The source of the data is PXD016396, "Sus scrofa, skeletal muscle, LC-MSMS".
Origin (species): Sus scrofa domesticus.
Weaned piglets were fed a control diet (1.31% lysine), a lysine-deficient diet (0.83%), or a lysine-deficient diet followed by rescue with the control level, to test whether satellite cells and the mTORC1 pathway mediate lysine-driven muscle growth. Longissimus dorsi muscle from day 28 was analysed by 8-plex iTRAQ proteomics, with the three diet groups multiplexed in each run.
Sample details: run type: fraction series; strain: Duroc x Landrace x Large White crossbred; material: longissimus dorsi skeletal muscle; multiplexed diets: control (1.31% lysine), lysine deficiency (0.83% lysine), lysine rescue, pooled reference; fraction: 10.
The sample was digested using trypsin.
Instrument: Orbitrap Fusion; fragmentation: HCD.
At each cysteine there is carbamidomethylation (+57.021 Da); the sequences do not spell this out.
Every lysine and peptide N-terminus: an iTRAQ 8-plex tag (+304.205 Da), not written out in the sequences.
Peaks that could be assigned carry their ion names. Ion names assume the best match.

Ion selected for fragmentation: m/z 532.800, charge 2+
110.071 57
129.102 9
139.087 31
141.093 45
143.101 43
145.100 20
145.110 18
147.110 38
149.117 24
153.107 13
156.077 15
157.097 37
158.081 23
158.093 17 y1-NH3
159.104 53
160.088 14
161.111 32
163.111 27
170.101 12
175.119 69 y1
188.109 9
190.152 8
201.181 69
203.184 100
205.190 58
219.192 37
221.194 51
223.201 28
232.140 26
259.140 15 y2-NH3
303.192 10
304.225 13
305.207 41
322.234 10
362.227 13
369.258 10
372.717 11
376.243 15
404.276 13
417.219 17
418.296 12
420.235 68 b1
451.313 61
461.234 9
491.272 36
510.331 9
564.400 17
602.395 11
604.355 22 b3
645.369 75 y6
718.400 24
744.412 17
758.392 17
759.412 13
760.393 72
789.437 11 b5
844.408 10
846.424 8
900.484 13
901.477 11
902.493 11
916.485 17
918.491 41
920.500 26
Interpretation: DLAQGTR
Chance of being right: 0.30
Other possibilities: DALNATR, 0.15; ADINATR, 0.10
Observed mass: 1063.585 Da